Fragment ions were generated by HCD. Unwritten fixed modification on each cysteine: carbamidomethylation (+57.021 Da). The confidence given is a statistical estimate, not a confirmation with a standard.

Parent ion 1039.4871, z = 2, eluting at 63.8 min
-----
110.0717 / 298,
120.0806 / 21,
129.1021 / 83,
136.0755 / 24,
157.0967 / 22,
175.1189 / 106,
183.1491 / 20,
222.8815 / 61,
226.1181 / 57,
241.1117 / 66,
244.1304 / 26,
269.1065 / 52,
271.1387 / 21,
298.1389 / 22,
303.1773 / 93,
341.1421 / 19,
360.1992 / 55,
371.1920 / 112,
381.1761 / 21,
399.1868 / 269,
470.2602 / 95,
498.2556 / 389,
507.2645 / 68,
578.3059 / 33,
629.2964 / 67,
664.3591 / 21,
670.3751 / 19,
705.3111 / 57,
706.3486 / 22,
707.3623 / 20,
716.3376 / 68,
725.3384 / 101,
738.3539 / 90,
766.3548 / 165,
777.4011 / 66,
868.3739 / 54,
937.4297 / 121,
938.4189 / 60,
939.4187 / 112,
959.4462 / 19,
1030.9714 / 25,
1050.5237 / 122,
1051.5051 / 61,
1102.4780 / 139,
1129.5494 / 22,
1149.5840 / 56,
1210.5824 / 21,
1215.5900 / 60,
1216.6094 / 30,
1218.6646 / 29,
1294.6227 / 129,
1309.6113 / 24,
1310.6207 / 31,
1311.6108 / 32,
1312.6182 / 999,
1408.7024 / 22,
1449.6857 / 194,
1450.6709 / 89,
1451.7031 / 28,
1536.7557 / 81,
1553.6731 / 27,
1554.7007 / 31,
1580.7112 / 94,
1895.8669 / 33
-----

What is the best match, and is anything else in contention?
[Gln->pyro-Glu]-QSSLVMHPIYAYGSEEQR - secure

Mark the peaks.
m/z 175.1189: y1+
m/z 303.1773: y2+
m/z 705.3111: y6+
m/z 868.3739: y7+
m/z 939.4187: y8+
m/z 1102.4780: y9+
m/z 1312.6182: y11+
m/z 1449.6857: y12+
m/z 725.3384: y12++
m/z 1580.7112: y13+
m/z 399.1868: b4+
m/z 498.2556: b5+
m/z 629.2964: b6+
m/z 766.3548: b7+
m/z 1210.5824: b11+
m/z 716.3376: y12-H2O++
m/z 381.1761: b4-H2O+
m/z 371.1920: a4+
m/z 470.2602: a5+
m/z 1030.9714: prec-NH3++
m/z 241.1117: int(MH-CO)
m/z 269.1065: int(MH)
m/z 110.0717: H immonium
m/z 136.0755: Y immonium

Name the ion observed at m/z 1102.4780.
The peak at m/z 1102.4780 is assigned to y9+, which represents the last 9 residues (YAYGSEEQR), charge 1+.

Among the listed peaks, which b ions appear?
b4, b5, b6, b7 and b11.